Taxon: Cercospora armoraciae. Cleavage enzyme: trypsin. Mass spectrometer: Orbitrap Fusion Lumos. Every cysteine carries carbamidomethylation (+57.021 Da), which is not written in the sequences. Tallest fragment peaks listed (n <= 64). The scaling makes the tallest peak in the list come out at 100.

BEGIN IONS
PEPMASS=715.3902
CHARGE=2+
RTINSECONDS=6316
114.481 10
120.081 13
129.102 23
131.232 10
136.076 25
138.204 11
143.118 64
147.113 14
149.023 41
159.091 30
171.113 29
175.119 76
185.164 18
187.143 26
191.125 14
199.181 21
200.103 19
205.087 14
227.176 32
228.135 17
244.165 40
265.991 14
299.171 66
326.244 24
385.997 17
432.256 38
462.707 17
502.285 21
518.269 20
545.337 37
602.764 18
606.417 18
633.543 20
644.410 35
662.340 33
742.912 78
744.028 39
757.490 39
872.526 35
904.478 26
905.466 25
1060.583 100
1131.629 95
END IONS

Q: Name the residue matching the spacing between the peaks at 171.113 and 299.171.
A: The distance between the peaks is 128.058, which fits the residue mass of glutamine (Q), 128.059.

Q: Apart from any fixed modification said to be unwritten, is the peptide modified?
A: None.

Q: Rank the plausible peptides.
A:
1. AVQAGMDIVLASVR, probability 0.90

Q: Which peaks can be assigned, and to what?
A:
  175.119 y1
  432.256 y4
  545.337 y5
  644.410 y6
  757.490 y7
  872.526 y8
  502.285 y9(2+)
  1060.583 y10
  1131.629 y11
  171.113 b2
  299.171 b3
  143.118 a2
  200.103 int QA
  228.135 int VQ
  326.244 int IVL

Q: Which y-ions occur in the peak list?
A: y1, y4, y5, y6, y7, y8, y9, y10 and y11.